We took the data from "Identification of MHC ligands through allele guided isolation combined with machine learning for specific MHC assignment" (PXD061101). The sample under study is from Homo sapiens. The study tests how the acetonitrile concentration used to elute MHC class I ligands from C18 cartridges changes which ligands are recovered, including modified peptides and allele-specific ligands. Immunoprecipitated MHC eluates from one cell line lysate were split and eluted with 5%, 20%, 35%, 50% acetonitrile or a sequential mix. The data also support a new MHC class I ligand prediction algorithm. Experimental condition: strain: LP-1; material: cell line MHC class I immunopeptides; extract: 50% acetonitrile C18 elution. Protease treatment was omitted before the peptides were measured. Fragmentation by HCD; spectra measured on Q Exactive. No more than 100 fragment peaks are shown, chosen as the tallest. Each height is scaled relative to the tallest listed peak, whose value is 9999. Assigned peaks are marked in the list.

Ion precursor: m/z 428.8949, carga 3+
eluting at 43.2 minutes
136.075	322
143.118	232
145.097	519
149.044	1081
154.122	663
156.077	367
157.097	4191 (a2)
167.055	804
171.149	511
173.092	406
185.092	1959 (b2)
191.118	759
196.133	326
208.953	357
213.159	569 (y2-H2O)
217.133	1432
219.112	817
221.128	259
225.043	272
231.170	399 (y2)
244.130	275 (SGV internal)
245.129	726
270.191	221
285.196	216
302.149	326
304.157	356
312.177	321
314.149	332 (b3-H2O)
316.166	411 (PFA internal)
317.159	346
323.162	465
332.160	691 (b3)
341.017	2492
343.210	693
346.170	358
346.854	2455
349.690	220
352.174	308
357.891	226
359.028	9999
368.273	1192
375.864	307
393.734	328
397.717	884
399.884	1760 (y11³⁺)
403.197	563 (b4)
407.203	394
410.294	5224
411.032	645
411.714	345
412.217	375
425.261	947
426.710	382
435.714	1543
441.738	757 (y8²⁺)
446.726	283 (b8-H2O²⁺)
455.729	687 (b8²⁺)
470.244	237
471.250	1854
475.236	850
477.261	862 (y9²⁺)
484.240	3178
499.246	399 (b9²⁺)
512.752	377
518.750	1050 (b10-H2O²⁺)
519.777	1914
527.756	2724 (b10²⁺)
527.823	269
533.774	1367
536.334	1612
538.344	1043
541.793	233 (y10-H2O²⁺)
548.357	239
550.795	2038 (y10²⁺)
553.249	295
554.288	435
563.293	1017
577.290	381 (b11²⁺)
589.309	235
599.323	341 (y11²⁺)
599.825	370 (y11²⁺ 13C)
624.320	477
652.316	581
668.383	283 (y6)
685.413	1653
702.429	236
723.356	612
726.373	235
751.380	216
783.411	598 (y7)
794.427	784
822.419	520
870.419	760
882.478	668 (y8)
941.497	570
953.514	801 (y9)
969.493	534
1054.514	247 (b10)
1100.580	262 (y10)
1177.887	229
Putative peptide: SPFAVDRHSGVL (99%)
Mods: none; Formula: C57H89N17O17; Precursor mass error: +0.5 ppm; Species: Homo sapiens; Order taken from the database: R7-H8